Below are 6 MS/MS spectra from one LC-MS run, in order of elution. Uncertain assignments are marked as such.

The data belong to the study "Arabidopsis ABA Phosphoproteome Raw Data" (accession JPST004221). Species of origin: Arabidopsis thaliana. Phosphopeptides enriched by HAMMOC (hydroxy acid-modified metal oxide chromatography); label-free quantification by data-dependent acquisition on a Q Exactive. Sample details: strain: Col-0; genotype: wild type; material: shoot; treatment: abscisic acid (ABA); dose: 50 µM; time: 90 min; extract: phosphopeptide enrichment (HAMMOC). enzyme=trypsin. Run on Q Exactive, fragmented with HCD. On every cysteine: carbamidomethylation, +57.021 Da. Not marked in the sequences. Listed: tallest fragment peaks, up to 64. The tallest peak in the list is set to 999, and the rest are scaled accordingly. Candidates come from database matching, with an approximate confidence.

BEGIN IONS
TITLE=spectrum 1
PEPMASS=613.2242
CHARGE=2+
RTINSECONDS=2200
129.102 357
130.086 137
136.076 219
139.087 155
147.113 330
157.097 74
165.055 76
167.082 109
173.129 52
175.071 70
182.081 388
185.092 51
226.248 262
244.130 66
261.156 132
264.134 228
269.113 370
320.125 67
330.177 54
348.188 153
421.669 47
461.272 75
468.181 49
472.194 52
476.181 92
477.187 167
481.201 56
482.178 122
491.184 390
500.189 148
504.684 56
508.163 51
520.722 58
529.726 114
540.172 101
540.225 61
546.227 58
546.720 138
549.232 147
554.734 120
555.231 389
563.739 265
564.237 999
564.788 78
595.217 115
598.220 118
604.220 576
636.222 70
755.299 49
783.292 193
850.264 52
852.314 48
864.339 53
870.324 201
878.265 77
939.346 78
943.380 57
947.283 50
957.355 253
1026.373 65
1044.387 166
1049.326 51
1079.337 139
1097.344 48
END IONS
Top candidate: no confident match

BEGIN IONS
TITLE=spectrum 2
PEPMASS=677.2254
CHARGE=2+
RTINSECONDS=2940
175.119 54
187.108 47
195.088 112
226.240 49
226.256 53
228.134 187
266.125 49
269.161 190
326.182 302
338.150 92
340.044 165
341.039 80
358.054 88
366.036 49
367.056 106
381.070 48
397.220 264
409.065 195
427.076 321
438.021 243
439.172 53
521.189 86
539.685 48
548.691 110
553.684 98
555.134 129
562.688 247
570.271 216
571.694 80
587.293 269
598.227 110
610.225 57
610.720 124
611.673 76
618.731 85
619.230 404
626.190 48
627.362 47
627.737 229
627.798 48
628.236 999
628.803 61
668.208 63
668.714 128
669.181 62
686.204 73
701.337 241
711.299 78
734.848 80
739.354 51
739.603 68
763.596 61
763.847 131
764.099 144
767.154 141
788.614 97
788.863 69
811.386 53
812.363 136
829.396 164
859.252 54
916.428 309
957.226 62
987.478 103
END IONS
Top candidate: not identified

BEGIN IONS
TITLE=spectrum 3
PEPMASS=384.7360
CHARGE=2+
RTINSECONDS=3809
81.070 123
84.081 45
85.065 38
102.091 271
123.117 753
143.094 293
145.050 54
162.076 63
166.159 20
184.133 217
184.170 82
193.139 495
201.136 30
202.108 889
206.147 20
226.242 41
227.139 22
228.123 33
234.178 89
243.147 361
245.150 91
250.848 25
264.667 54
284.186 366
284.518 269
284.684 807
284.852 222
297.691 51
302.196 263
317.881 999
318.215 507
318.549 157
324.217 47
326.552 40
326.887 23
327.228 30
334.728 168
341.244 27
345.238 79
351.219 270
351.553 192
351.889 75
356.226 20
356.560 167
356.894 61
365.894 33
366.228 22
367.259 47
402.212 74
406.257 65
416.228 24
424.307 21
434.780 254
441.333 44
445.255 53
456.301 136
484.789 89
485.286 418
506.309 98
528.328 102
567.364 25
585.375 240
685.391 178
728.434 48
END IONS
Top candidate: no peptide assigned

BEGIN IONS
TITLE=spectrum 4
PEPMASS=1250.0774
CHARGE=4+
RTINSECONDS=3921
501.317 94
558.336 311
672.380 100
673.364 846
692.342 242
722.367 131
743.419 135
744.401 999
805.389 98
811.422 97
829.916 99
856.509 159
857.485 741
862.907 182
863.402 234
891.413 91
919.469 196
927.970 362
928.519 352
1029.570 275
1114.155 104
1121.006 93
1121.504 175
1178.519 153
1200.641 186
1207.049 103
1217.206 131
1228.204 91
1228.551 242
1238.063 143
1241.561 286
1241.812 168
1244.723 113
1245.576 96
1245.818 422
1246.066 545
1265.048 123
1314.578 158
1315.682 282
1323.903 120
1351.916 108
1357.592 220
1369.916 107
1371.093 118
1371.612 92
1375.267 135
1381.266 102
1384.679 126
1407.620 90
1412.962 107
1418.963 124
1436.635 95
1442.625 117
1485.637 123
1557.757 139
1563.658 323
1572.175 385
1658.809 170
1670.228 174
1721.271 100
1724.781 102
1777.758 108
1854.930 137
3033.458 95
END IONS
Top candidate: no peptide assigned

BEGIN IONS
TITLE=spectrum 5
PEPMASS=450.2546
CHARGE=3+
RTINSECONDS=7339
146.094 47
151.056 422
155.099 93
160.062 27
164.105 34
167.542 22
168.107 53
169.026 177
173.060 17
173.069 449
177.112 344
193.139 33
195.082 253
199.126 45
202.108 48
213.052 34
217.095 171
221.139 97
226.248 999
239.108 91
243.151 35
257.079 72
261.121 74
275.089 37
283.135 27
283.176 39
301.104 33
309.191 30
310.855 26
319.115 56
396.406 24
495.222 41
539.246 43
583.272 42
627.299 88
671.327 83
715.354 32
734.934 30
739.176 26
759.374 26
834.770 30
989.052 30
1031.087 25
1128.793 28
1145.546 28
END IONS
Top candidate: unidentified

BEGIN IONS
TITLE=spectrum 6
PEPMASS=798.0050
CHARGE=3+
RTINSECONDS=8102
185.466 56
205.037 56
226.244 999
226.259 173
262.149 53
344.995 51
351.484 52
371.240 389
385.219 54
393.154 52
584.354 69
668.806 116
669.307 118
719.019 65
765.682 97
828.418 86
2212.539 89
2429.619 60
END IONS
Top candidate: no peptide assigned